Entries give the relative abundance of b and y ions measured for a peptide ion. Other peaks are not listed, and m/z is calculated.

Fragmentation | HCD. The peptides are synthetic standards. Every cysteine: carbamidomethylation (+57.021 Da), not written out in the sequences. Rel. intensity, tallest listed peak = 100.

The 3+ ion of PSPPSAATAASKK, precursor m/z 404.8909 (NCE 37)
504.314 / 100 y5; 433.277 / 87 y4; 147.113 / 86 y1; 185.092 / 61 b2; 605.362 / 47 y6; 282.145 / 42 b3;
537.267 / 41 b6; 275.208 / 39 y2; 362.240 / 27 y3

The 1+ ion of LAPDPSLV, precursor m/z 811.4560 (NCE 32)
415.255 / 100 y4; 627.335 / 61 y6; 231.170 / 10 y2; 698.372 / 7 y7; 530.282 / 6 y5; 185.128 / 5 b2;
694.377 / 5 b7; 581.293 / 4 b6; 318.202 / 4 y3; 282.181 / 1 b3; 494.261 / 1 b5; 118.086 / 1 y1

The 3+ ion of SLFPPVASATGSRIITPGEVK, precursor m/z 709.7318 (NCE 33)
890.502 / 100 y18 2+; 841.975 / 98 y17 2+; 201.123 / 39 b2; 743.915 / 29 y15 2+; 246.181 / 25 y2; 529.298 / 21 y5;
793.449 / 16 y16 2+; 147.113 / 15 y1; 708.396 / 11 y14 2+; 964.036 / 10 y19 2+; 348.192 / 8 b3; 630.346 / 7 y6;
664.880 / 5 y13 2+; 629.362 / 4 y12 2+; 1486.822 / 3 y15; 1257.716 / 3 y12; 941.507 / 2 b19 2+; 1099.647 / 2 y10;
1156.668 / 2 y11; 1415.785 / 2 y14; 856.514 / 2 y8; 799.435 / 2 b8; 445.245 / 2 b4; 375.224 / 1 y3

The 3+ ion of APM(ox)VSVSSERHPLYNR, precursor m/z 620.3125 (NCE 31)
722.868 / 100 y12 2+; 772.402 / 94 y13 2+; 845.920 / 44 y14 2+; 679.352 / 23 y11 2+; 629.818 / 19 y10 2+; 175.119 / 13 y1;
169.097 / 11 b2; 662.362 / 9 y5; 799.421 / 8 y6; 316.133 / 7 b3; 586.302 / 6 y9 2+; 478.265 / 6 y7 2+;
894.446 / 5 y15 2+; 331.685 / 4 y5 2+; 415.201 / 4 b4; 542.786 / 3 y8 2+; 452.225 / 3 y3; 502.233 / 3 b5

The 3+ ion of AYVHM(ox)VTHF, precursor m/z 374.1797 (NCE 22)
443.716 / 100 y7 2+; 166.086 / 99 y1; 394.181 / 57 y6 2+; 525.247 / 40 y8 2+; 235.108 / 19 b2; 650.297 / 17 y5;
503.261 / 13 y4; 787.356 / 12 y6; 303.145 / 10 y2

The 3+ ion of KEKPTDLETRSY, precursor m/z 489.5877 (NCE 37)
526.262 / 100 y4; 655.305 / 94 y5; 768.389 / 38 y6; 883.416 / 22 y7; 1081.516 / 19 y9; 425.214 / 11 y3;
984.463 / 10 y8; 541.262 / 10 y9 2+; 699.367 / 9 b6; 258.145 / 8 b2; 386.240 / 8 b3; 605.309 / 8 y10 2+;
350.187 / 7 b6 2+; 269.113 / 6 y2; 182.081 / 5 y1; 584.340 / 2 b5; 328.156 / 2 y5 2+; 812.451 / 1 b7;
242.150 / 1 b4 2+; 292.674 / 1 b5 2+; 471.251 / 1 b8 2+; 406.729 / 1 b7 2+; 669.830 / 1 y11 2+; 599.825 / 1 b10 2+;
941.494 / 1 b8; 263.635 / 1 y4 2+